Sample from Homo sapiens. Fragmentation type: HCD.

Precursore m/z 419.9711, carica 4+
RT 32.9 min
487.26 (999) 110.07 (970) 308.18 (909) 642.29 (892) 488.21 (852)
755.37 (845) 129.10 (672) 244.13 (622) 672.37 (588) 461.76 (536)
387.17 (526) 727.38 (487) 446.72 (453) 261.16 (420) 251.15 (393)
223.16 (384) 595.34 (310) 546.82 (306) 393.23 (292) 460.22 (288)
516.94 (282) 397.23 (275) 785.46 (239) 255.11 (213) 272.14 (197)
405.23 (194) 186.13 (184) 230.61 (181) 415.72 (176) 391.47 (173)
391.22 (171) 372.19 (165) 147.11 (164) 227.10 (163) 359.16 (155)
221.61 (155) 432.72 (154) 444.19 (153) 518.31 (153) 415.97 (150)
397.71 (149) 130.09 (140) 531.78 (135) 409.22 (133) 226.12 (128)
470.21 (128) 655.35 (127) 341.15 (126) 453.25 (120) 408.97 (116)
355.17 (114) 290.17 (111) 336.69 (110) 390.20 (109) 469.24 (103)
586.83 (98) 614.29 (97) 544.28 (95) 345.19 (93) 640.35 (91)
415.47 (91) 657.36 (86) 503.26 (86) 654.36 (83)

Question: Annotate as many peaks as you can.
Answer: immonium H at 110.07; y1-18 at 129.10; y1-17 at 130.09; y1 at 147.11; int(GK) at 186.13; int(LH-28) at 223.16; int(PE) at 227.10; y4^2 at 244.13; int(LH) at 251.15; b2-17 at 255.11; y2 at 261.16; b2 at 272.14; y5^2 at 308.18; y6^2 at 336.69; int(PEN) at 341.15; y3-18 at 372.19; b3 at 387.17; y3 at 390.20; y14^4 at 391.22; y14^4 iso1 at 391.47; y7^2 at 393.23; y11^3 at 397.23; int(PGLH) at 405.23; p-18^4 at 415.47; p-17^4 at 415.72; p-17^4 iso1 at 415.97; b8^2 at 446.72; y8^2 at 461.76; y4-18 at 469.24; b4-18 at 470.21; y4 at 487.26; b9^2 at 503.26; int(PGLHI) at 518.31; b10^2 at 531.78; y10^2 at 546.82; y11-17^2 at 586.83; y11^2 at 595.34; a6 at 614.29; b6 at 642.29; y6-18 at 654.36; y6-17 at 655.35; y6 at 672.37; a7 at 727.38; b7 at 755.37; y7 at 785.46

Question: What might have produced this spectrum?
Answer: DRDTPGLHIGKPENK [0.90]